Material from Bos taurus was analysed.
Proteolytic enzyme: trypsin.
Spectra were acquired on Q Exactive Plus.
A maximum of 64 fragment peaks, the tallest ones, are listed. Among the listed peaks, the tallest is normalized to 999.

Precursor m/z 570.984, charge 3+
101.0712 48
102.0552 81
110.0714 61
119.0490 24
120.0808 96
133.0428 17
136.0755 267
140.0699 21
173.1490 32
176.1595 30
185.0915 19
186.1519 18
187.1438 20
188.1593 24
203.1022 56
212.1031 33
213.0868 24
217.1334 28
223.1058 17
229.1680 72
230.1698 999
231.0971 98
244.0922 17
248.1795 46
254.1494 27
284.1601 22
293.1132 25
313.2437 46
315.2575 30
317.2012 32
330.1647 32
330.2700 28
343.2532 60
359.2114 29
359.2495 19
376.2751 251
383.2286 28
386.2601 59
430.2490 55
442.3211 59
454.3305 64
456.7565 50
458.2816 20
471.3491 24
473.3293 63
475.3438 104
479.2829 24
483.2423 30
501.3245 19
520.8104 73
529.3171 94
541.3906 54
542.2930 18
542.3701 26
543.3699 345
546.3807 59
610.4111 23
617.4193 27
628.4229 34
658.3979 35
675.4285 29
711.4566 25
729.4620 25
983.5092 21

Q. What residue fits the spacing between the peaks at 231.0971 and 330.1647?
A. It works out to 99.0676, which fits valine (V) (residue mass 99.0684).

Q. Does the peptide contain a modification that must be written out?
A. Yes. The peptide carries the following: a TMT 6/10/11-plex tag on K13.

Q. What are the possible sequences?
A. TEVLTSLYEEAVK(tmt)
How sure: confident, 99%

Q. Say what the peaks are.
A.
cleaved tag: 230.1698
imm. Y: 136.0755
y1: 376.2751
y2: 475.3438
b2: 231.0971
imm. E: 102.0552
y3: 546.3807
a2: 203.1022
y4-NH3: 658.3979
b3: 330.1647
y4: 675.4285
b2-H2O: 213.0868
y1-NH3: 359.2495

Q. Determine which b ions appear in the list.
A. b2 and b3.

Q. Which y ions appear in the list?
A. y1, y2, y3 and y4.

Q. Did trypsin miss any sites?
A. No.